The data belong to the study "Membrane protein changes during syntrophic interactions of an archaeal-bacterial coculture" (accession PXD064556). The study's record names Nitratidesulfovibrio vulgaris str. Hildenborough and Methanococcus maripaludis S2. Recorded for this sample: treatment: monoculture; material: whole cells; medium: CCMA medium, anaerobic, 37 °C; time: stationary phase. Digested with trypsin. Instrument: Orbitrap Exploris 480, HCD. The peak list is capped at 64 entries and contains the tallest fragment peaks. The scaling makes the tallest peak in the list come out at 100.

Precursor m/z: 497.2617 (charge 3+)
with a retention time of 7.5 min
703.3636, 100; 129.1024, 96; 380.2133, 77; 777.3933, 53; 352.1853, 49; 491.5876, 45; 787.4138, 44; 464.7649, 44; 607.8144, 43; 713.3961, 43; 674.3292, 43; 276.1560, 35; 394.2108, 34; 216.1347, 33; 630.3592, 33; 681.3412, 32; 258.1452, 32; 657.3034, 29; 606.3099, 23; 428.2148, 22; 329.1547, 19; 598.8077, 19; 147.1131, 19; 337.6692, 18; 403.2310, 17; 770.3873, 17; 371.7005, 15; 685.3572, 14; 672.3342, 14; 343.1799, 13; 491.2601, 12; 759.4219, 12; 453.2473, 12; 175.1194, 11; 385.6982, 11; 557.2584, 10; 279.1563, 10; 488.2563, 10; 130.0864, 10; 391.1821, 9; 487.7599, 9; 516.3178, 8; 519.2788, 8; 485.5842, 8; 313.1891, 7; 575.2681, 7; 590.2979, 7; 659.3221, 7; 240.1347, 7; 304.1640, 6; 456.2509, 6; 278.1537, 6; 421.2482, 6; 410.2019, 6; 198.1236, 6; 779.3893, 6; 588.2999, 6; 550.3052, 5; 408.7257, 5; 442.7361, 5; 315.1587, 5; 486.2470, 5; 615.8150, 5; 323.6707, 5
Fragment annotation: y1 +K 147.1131; y2 +E 276.1560; y3 +D 391.1821; y4 +K 519.2788; y5 +S 606.3099; y6 +P 703.3636; y6++ 352.1853; y7++ +I 408.7257; y10++ +REE 615.8150; y11++ +M 681.3412; b5 674.3292; b5++ 337.6692; b6 +I 787.4138; b6++ 394.2108; b7++ +P 442.7361; b9++ +SK 550.3052; b10++ +D 607.8144; b11++ +E 672.3342; y1-H2O 129.1024; y1-NH3 130.0864; y2-H2O 258.1452; y5-H2O 588.2999; y6-H2O 685.3572; y6-H2O++ 343.1799; b5-NH3 657.3034; b5-NH3++ 329.1547; b6-NH3 770.3873; b6-NH3++ 385.6982; b10-H2O++ 598.8077; a6 759.4219; precursor-H2O+++ 491.2601; precursor-NH3+++ 491.5876; internal-SK-H2O 198.1236; internal-SK 216.1347; internal-PSK 313.1891; internal-PSKD 428.2148; internal-PSKDE 557.2584
Match: KMREEIPSKDEK
How sure: secure, 99%
Lower-ranked matches: n/a
Theoretical neutral mass: 1488.7606 Da | Share of listed intensity explained: 68% | Cleavages seen: 9 of 11 | Measured neutral mass: 1488.763 Da | Residues whose order the peaks leave open: R3-E5